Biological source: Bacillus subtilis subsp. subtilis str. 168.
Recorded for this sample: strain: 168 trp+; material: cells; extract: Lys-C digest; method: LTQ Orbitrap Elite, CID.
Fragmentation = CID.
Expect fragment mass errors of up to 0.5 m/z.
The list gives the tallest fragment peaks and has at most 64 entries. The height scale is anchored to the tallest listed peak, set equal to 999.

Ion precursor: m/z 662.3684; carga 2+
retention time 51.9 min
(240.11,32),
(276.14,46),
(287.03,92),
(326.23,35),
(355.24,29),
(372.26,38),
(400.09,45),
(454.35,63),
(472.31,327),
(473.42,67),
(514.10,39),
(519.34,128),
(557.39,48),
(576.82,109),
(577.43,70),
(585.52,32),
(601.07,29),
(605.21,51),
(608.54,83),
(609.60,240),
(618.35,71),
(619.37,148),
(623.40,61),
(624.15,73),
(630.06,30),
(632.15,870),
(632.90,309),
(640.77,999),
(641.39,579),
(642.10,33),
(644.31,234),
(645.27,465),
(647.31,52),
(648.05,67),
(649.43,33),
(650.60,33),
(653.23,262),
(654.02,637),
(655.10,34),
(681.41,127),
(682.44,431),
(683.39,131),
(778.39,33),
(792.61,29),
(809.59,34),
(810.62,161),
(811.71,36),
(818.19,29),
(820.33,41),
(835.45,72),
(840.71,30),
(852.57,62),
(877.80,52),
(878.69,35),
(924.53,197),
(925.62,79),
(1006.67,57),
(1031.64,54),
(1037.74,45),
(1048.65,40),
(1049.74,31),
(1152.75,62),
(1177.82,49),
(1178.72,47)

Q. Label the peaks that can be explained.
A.
  276.14 y2
  472.31 y4
  585.52 y5
  682.44 y6
  810.62 y7
  924.53 y8
  1037.74 y9
  519.34 y9++
  1152.75 y10
  576.82 y10++
  287.03 b2
  400.09 b3
  514.10 b4
  852.57 b7
  1048.65 b9
  792.61 y7-H2O
  835.45 b7-NH3
  1031.64 b9-NH3
  372.26 a3
  653.23 parent-H2O++
  473.42 y4 iso1
  683.39 y6 iso1
  811.71 y7 iso1
  925.62 y8 iso1
  1049.74 b9 iso1

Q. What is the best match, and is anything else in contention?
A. (carb)-QDLNKPLPVEK (probable, 90%)

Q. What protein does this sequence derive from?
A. ATP synthase subunit alpha (atpA, P37808), residues 422 to 432.

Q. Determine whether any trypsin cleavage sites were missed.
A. No, none.

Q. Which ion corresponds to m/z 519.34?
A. The ion y9++ gives the peak at m/z 519.34; it corresponds to the last 9 residues (LNKPLPVEK), charge 2+.